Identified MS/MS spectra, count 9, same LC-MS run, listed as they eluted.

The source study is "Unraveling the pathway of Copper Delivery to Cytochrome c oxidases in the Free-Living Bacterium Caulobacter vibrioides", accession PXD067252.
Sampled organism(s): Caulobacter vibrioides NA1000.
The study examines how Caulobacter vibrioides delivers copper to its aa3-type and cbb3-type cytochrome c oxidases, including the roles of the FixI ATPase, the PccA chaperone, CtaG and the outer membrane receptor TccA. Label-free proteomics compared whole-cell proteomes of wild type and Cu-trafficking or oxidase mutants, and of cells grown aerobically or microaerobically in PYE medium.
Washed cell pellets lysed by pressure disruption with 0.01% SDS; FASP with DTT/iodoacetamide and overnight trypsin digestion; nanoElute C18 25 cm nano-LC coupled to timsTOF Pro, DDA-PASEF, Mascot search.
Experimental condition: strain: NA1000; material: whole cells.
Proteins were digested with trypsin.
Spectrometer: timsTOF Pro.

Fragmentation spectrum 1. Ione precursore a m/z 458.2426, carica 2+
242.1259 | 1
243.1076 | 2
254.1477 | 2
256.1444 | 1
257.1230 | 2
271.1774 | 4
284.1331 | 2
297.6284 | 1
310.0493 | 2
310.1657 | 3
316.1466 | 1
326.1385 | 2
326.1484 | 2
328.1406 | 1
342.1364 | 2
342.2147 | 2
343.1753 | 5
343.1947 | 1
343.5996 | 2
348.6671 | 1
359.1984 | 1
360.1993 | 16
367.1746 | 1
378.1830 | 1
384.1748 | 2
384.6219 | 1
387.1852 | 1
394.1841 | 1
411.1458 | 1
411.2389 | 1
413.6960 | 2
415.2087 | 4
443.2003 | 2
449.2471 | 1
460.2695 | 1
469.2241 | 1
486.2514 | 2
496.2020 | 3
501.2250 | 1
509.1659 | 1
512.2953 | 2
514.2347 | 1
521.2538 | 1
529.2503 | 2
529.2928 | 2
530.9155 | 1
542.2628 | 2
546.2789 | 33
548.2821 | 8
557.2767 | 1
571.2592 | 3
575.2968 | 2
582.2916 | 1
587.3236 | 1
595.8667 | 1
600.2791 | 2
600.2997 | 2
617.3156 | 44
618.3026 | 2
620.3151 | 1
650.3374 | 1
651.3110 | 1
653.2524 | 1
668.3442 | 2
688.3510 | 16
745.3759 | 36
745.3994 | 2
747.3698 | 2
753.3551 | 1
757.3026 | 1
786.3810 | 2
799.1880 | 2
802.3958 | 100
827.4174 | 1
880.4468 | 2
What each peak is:
| m/z | ion |
|---|---|
| 360.1993 | y3 |
| 546.2789 | y4 |
| 617.3156 | y5 |
| 688.3510 | y6 |
| 745.3759 | y7 |
| 802.3958 | y8 |
| 343.1753 | y3-NH3 |
| 529.2503 | y4-NH3 |
| 257.1230 | internal-GGAA |
Matches:
#1 LGGAAWQGR 99%
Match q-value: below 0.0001 | Protein's organism: Caulobacter vibrioides | Neutral mass: 914.471 Da | Stretches of unproven order: Q7-R9

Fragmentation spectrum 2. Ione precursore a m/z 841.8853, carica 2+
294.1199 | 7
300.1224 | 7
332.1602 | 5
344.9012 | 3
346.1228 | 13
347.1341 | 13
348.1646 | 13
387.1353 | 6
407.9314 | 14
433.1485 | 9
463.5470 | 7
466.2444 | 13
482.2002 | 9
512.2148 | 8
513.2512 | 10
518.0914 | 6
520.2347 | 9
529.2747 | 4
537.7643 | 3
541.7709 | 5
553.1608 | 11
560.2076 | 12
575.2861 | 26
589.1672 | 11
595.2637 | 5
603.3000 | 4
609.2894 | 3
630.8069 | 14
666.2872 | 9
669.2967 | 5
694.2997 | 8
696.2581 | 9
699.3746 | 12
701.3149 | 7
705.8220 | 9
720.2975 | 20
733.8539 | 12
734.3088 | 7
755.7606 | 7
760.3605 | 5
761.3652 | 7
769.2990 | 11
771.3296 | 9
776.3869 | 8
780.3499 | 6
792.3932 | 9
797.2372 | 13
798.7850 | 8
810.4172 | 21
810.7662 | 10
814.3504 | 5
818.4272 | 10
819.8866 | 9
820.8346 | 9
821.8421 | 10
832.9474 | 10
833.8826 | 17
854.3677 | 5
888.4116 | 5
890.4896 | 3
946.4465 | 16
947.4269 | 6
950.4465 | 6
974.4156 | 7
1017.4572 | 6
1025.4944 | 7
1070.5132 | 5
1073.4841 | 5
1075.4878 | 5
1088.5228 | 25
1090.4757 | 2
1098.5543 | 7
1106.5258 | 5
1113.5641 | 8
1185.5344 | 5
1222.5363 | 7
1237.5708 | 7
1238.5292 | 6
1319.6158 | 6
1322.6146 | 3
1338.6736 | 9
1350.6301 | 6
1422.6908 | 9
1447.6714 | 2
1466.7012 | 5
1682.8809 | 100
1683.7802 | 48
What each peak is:
| m/z | ion |
|---|---|
| 575.2861 | y6 |
| 760.3605 | y8 |
| 946.4465 | y9 |
| 1017.4572 | y10 |
| 1088.5228 | y11 |
| 347.1341 | b3 |
| 595.2637 | b5 |
| 666.2872 | b6 |
| 1222.5363 | b11 |
| 1070.5132 | y11-H2O |
| 609.2894 | y12-H2O++ |
| 1319.6158 | y13-NH3 |
| 1447.6714 | y14-NH3 |
| 720.2975 | b7-NH3 |
| 1090.4757 | b10-H2O |
Matches:
#1 AM[Oxidation]QTFAAWNANEGAGK 90%
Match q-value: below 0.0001 | Protein's organism: Caulobacter vibrioides | Neutral mass: 1681.756 Da | Stretches of unproven order: A1-Q3, T4-F5, N9-A10, E12-K16

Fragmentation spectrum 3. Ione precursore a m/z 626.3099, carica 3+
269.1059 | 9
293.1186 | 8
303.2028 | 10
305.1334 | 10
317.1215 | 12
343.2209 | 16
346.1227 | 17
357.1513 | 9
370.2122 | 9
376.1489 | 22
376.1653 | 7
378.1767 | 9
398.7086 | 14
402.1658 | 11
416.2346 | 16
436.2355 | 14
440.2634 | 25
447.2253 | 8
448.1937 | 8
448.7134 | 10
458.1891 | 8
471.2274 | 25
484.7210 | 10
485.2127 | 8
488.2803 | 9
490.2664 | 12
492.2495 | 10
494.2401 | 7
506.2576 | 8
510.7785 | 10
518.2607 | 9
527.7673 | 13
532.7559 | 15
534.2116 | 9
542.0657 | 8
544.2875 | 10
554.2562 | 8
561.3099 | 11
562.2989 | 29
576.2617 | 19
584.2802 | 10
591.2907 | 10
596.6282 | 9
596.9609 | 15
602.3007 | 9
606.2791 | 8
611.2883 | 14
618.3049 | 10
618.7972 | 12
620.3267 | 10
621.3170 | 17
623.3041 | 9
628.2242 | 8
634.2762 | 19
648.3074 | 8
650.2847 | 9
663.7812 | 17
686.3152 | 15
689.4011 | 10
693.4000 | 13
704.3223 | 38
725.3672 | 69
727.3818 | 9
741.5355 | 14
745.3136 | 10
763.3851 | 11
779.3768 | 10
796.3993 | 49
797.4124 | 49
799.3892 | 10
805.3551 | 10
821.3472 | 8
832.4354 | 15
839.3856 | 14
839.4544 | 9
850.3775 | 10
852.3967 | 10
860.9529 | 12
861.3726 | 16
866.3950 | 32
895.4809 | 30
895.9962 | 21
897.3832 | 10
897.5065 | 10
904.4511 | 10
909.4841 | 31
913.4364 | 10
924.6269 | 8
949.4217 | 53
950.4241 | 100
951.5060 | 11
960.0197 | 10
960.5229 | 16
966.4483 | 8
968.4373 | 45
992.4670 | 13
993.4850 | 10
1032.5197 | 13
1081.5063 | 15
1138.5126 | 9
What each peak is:
| m/z | ion |
|---|---|
| 303.2028 | y3 |
| 562.2989 | y5 |
| 725.3672 | y6 |
| 796.3993 | y7 |
| 398.7086 | y7++ |
| 909.4841 | y8 |
| 704.3223 | b7 |
| 968.4373 | b9 |
| 1081.5063 | b10 |
| 416.2346 | y4-H2O |
| 779.3768 | y7-NH3 |
| 686.3152 | b7-H2O |
| 950.4241 | b9-H2O |
| 376.1489 | internal-PYD |
| 576.2617 | internal-PYDVT |
Matches:
#1 APYDVTGYTLAYQMGVK 90%
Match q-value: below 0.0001 | Protein's organism: Caulobacter vibrioides | Neutral mass: 1875.908 Da | Stretches of unproven order: A1-G7, Y8-T9, Q13-M14, G15-K17

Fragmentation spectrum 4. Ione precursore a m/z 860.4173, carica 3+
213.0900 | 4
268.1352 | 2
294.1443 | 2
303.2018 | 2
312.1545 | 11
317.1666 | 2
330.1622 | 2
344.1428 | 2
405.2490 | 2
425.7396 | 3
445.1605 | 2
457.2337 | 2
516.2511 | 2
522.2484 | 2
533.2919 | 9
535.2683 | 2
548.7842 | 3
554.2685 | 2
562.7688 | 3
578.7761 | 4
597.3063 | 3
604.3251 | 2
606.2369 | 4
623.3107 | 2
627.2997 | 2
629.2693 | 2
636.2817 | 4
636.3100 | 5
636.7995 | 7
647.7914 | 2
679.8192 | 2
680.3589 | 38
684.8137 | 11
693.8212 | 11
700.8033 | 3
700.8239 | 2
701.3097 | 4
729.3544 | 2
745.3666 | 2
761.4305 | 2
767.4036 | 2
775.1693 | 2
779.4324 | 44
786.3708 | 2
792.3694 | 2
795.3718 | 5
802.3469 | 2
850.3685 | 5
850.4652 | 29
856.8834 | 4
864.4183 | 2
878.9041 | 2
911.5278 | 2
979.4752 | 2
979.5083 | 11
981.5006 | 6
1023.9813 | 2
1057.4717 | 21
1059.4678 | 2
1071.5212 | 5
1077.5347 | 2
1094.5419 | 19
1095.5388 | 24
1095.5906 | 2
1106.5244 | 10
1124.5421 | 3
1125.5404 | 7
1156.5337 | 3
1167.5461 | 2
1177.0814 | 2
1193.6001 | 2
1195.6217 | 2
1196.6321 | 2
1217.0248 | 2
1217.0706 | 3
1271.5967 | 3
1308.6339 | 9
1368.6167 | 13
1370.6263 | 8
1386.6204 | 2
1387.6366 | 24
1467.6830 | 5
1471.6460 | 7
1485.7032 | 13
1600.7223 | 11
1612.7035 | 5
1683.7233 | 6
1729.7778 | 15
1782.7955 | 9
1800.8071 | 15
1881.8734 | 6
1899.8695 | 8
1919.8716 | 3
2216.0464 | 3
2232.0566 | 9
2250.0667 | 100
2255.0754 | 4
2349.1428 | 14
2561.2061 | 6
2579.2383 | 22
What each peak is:
| m/z | ion |
|---|---|
| 303.2018 | y3 |
| 533.2919 | y5 |
| 680.3589 | y6 |
| 779.4324 | y7 |
| 850.4652 | y8 |
| 425.7396 | y8++ |
| 979.5083 | y9 |
| 1094.5419 | y10 |
| 1193.6001 | y11 |
| 597.3063 | y11++ |
| 1308.6339 | y12 |
| 2250.0667 | y20 |
| 1125.5404 | y20++ |
| 2349.1428 | y21 |
| 330.1622 | b3 |
| 864.4183 | b8 |
| 1124.5421 | b10 |
| 562.7688 | b10++ |
| 1271.5967 | b11 |
| 636.3100 | b11++ |
| 1386.6204 | b12 |
| 693.8212 | b12++ |
| 1485.7032 | b13 |
| 1600.7223 | b14 |
| 1729.7778 | b15 |
| 1800.8071 | b16 |
| 1899.8695 | b17 |
| 1023.9813 | b18++ |
| 1167.5461 | b21++ |
| 1217.0706 | b22++ |
| 761.4305 | y7-H2O |
| 2232.0566 | y20-H2O |
| 213.0900 | b2-H2O |
| 312.1545 | b3-H2O |
| 623.3107 | b6-NH3 |
| 1106.5244 | b10-H2O |
| 554.2685 | b10-NH3++ |
| 627.2997 | b11-H2O++ |
| 1368.6167 | b12-H2O |
| 684.8137 | b12-H2O++ |
| 1467.6830 | b13-H2O |
| 792.3694 | b14-NH3++ |
| 856.8834 | b15-NH3++ |
| 1782.7955 | b16-H2O |
| 1881.8734 | b17-H2O |
| 2579.2383 | prec |
| 344.1428 | internal-VDE |
| 1095.5388 | y10 13C |
Matches:
#1 ETVPVNHSPYFDVDEAVFETGVK 99%
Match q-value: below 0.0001 | Protein's organism: Caulobacter vibrioides | Neutral mass: 2578.230 Da | Stretches of unproven order: E1-T2, P4-S8, P9-Y10, E19-T20

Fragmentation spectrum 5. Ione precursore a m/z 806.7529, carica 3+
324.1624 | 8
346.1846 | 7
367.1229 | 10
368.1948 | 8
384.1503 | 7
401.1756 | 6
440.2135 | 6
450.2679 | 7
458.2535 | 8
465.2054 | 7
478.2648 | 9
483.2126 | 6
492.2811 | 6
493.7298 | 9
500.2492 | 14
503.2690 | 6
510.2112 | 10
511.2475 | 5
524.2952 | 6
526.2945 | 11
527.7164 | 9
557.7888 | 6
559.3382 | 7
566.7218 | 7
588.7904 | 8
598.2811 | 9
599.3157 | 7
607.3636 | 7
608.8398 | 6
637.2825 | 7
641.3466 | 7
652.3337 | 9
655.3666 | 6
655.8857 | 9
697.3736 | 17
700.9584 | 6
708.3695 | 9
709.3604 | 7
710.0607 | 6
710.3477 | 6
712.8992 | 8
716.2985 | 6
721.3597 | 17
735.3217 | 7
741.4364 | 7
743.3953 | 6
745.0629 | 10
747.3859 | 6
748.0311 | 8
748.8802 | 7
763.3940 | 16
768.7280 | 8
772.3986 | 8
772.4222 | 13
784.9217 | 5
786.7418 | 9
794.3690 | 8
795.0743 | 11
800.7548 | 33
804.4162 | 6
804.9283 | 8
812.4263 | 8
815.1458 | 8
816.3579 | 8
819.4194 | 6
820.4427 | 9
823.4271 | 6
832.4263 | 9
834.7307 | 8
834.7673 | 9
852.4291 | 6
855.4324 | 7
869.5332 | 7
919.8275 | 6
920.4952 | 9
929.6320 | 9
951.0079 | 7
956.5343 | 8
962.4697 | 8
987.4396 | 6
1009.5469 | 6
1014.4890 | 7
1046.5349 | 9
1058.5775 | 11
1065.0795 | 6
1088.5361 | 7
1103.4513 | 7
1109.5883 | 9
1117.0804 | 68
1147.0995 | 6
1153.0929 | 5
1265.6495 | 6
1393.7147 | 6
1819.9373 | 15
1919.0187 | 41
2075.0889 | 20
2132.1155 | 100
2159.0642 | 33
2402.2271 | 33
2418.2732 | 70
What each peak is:
| m/z | ion |
|---|---|
| 747.3859 | y13++ |
| 1819.9373 | y16 |
| 1919.0187 | y17 |
| 1009.5469 | y18++ |
| 2075.0889 | y19 |
| 2132.1155 | y20 |
| 1117.0804 | y21++ |
| 745.0629 | y21+++ |
| 401.1756 | b5 |
| 500.2492 | b6 |
| 599.3157 | b7 |
| 812.4263 | b9 |
| 652.3337 | y11-H2O++ |
| 951.0079 | y17-H2O++ |
| 384.1503 | b5-NH3 |
| 483.2126 | b6-NH3 |
| 800.7548 | prec-H2O+++ |
Matches:
#1 NATGGVVNVITAKPTDMFEANLR 90%
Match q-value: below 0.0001 | Protein's organism: Caulobacter vibrioides | Neutral mass: 2417.237 Da | Stretches of unproven order: N1-A2, N8-V9, T11-R23

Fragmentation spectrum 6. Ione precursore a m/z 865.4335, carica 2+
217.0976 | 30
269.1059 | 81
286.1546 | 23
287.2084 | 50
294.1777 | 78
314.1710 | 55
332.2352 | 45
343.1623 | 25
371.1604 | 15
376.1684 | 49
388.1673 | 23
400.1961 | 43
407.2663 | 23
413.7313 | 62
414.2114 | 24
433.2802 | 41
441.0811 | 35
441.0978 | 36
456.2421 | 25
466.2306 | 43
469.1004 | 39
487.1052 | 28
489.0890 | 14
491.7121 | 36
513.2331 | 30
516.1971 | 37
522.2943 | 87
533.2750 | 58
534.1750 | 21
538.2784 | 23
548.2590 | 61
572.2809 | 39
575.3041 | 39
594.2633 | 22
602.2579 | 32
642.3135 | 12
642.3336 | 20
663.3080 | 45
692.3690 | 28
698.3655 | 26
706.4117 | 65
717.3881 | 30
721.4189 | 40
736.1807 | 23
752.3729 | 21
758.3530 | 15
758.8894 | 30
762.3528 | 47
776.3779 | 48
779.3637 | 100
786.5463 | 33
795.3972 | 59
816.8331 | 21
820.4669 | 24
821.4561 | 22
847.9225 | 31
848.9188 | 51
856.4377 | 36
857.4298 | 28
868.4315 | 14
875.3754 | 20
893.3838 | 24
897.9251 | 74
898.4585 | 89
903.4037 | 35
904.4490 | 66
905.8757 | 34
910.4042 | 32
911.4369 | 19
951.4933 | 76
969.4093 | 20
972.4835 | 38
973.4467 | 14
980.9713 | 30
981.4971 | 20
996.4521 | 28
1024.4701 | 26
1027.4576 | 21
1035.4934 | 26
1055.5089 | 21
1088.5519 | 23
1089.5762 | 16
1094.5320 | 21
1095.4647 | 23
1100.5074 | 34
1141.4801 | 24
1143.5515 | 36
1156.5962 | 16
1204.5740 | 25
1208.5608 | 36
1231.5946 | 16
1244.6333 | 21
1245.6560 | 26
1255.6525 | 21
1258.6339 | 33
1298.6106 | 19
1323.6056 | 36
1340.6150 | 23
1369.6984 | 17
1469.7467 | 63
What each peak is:
| m/z | ion |
|---|---|
| 294.1777 | y2 |
| 407.2663 | y3 |
| 522.2943 | y4 |
| 706.4117 | y6 |
| 820.4669 | y7 |
| 951.4933 | y8 |
| 1088.5519 | y9 |
| 758.8894 | y13++ |
| 343.1623 | b4 |
| 642.3135 | b7 |
| 779.3637 | b8 |
| 910.4042 | b9 |
| 1024.4701 | b10 |
| 548.2590 | b11++ |
| 1208.5608 | b12 |
| 1323.6056 | b13 |
| 1369.6984 | y12-H2O |
| 856.4377 | prec-H2O++ |
| 314.1710 | internal-EAL |
Matches:
#1 AAAEALDHMNALDLFK 99%
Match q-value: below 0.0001 | Protein's organism: Caulobacter vibrioides | Neutral mass: 1728.852 Da | Stretches of unproven order: A5-D7, F15-K16

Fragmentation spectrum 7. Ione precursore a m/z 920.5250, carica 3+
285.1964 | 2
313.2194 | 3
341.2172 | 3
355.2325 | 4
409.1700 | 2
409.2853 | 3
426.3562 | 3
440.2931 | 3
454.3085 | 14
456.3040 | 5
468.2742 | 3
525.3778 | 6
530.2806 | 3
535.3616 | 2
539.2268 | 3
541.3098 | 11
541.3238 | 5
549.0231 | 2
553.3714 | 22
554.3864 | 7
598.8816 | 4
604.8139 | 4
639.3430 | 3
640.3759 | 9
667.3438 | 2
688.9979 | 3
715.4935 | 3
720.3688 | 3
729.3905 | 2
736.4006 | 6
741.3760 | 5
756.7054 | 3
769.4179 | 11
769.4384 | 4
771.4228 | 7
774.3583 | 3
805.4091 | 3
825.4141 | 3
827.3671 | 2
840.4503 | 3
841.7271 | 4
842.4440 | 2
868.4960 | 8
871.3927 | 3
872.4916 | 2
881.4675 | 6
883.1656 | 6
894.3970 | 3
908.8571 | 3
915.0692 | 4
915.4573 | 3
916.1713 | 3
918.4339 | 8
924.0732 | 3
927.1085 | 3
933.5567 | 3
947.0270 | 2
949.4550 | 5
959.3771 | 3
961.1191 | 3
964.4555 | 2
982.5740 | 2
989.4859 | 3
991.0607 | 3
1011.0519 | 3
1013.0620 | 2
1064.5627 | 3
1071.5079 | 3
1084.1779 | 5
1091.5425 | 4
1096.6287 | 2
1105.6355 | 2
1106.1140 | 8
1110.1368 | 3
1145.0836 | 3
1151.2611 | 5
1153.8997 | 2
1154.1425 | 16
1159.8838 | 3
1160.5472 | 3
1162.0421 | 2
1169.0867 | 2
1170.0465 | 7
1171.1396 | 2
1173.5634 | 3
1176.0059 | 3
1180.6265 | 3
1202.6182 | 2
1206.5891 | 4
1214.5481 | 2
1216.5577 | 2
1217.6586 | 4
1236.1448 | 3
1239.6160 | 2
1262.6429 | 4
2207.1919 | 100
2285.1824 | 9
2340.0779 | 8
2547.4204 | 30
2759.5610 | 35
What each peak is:
| m/z | ion |
|---|---|
| 541.3098 | y5 |
| 640.3759 | y6 |
| 769.4179 | y7 |
| 868.4960 | y8 |
| 991.0607 | y19++ |
| 2207.1919 | y21 |
| 1217.6586 | y24++ |
| 2547.4204 | y25 |
| 454.3085 | b5 |
| 553.3714 | b6 |
| 1110.1368 | b22++ |
| 1180.6265 | y23-NH3++ |
| 535.3616 | b6-H2O |
| 525.3778 | a6 |
| 2759.5610 | prec |
| 341.2172 | internal-VLGA |
Matches:
#1 LVLGAVPEGLTDKPSLSTIVEVPAPTR 90%
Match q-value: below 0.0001 | Protein's organism: Caulobacter vibrioides | Neutral mass: 2758.553 Da | Stretches of unproven order: L1-V2, G4-A5, P7-E8, G9-I19, P23-R27

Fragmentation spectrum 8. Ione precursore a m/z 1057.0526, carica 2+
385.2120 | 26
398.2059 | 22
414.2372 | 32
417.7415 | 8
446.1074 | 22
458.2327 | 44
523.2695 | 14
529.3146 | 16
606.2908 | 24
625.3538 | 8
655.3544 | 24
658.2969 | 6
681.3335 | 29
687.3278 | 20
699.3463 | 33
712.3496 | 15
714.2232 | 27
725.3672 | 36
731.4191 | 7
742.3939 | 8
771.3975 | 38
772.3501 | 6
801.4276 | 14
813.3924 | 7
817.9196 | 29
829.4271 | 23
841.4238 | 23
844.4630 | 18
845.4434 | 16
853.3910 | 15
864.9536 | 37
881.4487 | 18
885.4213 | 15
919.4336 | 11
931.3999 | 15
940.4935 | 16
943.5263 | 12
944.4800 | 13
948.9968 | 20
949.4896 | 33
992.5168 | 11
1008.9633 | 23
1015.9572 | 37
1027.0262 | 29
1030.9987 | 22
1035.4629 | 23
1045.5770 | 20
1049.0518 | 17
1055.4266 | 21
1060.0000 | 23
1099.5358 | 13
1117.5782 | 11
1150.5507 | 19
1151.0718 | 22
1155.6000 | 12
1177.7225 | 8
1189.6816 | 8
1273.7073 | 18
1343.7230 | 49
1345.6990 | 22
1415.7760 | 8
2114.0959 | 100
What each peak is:
| m/z | ion |
|---|---|
| 844.4630 | y8 |
| 943.5263 | y9 |
| 1343.7230 | y13 |
| 864.9536 | y17++ |
| 385.2120 | b4 |
| 699.3463 | b7 |
| 841.4238 | b9 |
| 940.4935 | b10 |
| 1155.6000 | y11-H2O |
| 681.3335 | b7-H2O |
Matches:
#1 EAALGWAAAVETVDGDAVIVR 90%
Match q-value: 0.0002 | Protein's organism: Caulobacter vibrioides | Neutral mass: 2112.091 Da | Stretches of unproven order: E1-L4, G5-A7, E11-T12, D14-R21

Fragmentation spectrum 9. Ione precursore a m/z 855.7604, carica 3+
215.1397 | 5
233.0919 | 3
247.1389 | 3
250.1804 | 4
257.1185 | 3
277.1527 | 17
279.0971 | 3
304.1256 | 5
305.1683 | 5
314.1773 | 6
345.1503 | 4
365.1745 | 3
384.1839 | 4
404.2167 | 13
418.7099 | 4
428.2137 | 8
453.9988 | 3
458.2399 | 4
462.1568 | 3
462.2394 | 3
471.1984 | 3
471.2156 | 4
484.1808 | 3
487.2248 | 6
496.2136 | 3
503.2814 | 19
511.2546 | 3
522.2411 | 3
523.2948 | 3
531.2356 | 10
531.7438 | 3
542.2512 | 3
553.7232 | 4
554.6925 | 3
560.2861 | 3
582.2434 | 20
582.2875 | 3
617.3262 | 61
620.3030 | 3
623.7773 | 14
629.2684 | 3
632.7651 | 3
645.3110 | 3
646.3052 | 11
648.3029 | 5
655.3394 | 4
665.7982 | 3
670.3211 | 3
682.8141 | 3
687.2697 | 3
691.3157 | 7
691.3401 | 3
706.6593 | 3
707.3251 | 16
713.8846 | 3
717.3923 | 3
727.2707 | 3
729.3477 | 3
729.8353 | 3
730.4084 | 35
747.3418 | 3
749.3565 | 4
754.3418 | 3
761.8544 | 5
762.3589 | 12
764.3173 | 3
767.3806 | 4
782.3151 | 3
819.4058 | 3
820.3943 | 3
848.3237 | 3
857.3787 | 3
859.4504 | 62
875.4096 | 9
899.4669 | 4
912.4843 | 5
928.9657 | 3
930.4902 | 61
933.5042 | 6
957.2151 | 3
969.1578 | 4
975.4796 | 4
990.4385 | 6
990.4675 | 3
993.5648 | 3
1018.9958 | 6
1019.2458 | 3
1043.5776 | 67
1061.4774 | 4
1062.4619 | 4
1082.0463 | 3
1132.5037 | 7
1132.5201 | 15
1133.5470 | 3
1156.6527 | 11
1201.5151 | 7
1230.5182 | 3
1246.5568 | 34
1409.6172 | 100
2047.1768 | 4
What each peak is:
| m/z | ion |
|---|---|
| 404.2167 | y3 |
| 503.2814 | y4 |
| 617.3262 | y5 |
| 730.4084 | y6 |
| 859.4504 | y7 |
| 930.4902 | y8 |
| 1043.5776 | y9 |
| 1156.6527 | y10 |
| 717.3923 | y12++ |
| 458.2399 | b5 |
| 646.3052 | b7 |
| 747.3418 | b8 |
| 875.4096 | b9 |
| 990.4385 | b10 |
| 1061.4774 | b11 |
| 1132.5037 | b12 |
| 1246.5568 | b13 |
| 1409.6172 | b14 |
| 912.4843 | y8-H2O |
| 729.3477 | b8-H2O |
| 277.1527 | internal-YL |
| 428.2137 | internal-AEIN |
Matches:
#1 VFGPGGMTQDAANYLLAEINVQEK 99%
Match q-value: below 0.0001 | Protein's organism: Caulobacter vibrioides | Neutral mass: 2564.259 Da | Stretches of unproven order: V1-G5, G6-M7, Q22-K24